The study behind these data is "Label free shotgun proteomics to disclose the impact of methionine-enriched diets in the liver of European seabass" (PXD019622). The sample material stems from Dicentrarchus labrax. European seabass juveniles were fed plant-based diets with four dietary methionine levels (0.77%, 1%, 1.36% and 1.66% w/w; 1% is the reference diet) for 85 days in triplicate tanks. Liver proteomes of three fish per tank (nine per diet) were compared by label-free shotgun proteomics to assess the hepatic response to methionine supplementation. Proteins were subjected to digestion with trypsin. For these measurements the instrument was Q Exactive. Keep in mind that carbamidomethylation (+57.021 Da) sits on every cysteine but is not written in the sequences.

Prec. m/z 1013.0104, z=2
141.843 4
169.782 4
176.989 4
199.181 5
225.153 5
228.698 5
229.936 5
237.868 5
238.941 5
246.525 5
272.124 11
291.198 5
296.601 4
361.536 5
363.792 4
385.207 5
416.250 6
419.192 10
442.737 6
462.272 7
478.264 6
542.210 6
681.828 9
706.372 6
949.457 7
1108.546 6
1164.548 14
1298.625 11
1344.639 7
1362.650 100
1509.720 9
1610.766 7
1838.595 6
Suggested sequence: LISTTFPTGGTGGEVETTTR (good)
PTMs: none; Elemental formula: C86H141N23O33; Theoretical neutral mass: 2024.0062 Da; Precursor error: +0.0 ppm; Bonds covered: 7 of 19; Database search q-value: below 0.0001; Precursor neutral mass: 2024.006 Da
Fragment assignments: [(199.18, "a2"), (478.26, "y4"), (681.83, "y14++"), (706.37, "y6"), (949.46, "y9"), (1164.55, "y12"), (1344.64, "y14-H2O"), (1362.65, "y14"), (1509.72, "y15"), (1610.77, "y16")]